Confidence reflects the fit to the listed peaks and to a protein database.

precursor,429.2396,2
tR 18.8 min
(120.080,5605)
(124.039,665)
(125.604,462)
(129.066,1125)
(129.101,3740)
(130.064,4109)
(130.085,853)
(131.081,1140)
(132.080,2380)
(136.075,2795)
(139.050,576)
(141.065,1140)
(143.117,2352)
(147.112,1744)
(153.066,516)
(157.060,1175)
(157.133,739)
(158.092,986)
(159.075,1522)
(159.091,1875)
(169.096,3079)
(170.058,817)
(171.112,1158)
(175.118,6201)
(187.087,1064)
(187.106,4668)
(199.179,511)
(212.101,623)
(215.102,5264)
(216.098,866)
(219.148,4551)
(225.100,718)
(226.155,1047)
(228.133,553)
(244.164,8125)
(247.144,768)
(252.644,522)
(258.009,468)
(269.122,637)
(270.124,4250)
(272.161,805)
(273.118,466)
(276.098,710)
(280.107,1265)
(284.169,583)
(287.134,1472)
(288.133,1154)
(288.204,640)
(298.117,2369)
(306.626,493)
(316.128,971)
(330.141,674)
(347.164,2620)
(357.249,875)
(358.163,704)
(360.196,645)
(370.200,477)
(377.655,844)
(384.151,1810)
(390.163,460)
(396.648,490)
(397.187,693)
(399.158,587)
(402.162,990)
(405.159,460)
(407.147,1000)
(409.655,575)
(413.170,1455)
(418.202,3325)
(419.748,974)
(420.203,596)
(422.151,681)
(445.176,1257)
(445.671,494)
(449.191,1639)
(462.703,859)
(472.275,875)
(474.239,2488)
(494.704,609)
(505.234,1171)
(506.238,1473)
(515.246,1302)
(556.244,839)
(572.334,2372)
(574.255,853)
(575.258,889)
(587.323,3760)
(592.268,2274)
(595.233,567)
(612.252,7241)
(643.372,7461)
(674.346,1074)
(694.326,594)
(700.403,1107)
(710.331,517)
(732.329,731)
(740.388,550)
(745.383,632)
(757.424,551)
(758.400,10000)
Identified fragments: 147.112 y1, 244.164 y2, 357.249 y3, 572.334 y5, 643.372 y6, 758.400 y7, 215.102 b2, 129.101 y1-H2O, 130.085 y1-NH3, 226.155 y2-H2O, 740.388 y7-H2O, 187.106 a2, 269.122 internal ASQ-H2O, 287.134 internal ASQ, 402.162 internal DASQ
Best match: VDASQLPK
Probability: 99%
Next best: none
PTMs: none; Molecular formula: C37H64N10O13; Monoisotopic mass: 856.4654 Da; Precursor error: -0.9 ppm; Bonds covered: 6 of 7; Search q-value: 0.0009; Observed mass: 856.465 Da

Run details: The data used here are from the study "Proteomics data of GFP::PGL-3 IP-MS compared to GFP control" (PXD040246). Sample: Caenorhabditis elegans. Sample conditions: material: embryos; treatment: heat stress (26 °C); extract: GFP-Trap immunoprecipitation. The peptides result from digestion with trypsin. Spectra were acquired by HCD fragmentation; the instrument was Orbitrap Exploris 480.